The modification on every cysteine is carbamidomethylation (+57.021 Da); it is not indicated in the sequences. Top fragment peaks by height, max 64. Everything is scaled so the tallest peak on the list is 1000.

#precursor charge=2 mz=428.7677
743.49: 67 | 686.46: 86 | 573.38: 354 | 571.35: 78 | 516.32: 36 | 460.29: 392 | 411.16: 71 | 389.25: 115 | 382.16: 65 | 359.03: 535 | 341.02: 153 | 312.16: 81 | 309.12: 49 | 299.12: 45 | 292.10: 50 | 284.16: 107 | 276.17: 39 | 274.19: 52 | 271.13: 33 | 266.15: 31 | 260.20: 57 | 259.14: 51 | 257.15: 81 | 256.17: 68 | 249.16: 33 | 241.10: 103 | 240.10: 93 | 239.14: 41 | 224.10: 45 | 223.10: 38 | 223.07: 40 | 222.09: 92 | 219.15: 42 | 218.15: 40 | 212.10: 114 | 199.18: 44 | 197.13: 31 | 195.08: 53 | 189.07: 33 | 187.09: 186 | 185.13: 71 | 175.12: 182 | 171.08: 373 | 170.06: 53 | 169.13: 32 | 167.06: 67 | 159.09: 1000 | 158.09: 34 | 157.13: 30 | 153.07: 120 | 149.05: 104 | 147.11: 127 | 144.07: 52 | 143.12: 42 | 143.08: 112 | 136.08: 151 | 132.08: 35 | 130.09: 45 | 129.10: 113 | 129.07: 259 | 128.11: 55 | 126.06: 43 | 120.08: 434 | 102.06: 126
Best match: [+42.0106]-AGLLALTR (likely)
Observed mass: 855.521 Da
Explained peaks: 175.12 [y1]; 276.17 [y2]; 389.25 [y3]; 460.29 [y4]; 573.38 [y5]; 686.46 [y6]; 743.49 [y7]; 171.08 [b2]; 284.16 [b3]; 158.09 [y1-NH3]; 259.14 [y2-NH3]; 153.07 [b2-H2O]; 266.15 [b3-H2O]; 143.08 [a2]; 256.17 [a3]

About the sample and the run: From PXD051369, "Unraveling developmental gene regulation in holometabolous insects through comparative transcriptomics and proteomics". The sample material stems from Bombyx mori. Conditions of this sample: material: whole animal; time: egg, freshly laid (white); stage: egg. Peptides were generated by digestion with trypsin. Fragment spectra were generated by HCD and measured on Orbitrap Exploris 480.